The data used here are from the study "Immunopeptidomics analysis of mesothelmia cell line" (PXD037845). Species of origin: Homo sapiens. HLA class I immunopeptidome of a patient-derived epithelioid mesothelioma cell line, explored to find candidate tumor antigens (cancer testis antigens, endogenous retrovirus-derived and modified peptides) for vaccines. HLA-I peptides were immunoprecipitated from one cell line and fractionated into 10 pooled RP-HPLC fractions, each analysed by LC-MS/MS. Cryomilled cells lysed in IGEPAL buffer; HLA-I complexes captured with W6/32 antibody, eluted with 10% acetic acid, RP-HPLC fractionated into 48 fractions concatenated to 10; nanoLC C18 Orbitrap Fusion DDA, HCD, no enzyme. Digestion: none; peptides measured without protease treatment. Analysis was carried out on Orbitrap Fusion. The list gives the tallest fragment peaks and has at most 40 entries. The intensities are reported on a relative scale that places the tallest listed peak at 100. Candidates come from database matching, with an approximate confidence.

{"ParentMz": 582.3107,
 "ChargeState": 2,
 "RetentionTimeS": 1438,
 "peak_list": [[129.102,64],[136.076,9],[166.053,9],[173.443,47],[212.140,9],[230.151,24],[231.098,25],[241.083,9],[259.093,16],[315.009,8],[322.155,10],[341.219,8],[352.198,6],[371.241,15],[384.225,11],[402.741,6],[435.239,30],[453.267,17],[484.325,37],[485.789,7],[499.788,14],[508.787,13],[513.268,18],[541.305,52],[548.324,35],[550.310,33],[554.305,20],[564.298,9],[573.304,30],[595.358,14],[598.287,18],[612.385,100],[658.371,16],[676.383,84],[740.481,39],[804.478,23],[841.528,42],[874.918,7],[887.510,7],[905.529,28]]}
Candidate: EETKQILRM[Oxidation] (99%)
Molecular formula: C48H86N14O17S
Monoisotopic mass: 1162.6016 Da
Precursor error: +4.5 ppm
Cleavages seen: 7 of 8
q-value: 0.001
Protein's organism: Homo sapiens
Order not fixed by the main ion series: none
Explained peaks: y1 (166.053), y2 (322.155), y3 (435.239), y4 (548.324), y5 (676.383), y6 (804.478), y6++ (402.741), y7 (905.529), y7++ (453.267), b2 (259.093), b8++ (499.788), y3-CH4SO (371.241), y4-CH4SO (484.325), y5-CH4SO (612.385), y6-CH4SO (740.481), y7-CH4SO (841.528), y7-H2O (887.510), y8-H2O++ (508.787), b2-H2O (241.083), b5-H2O (598.287), a2 (231.098), precursor-CH4SO++ (550.310), precursor-H2O++ (573.304)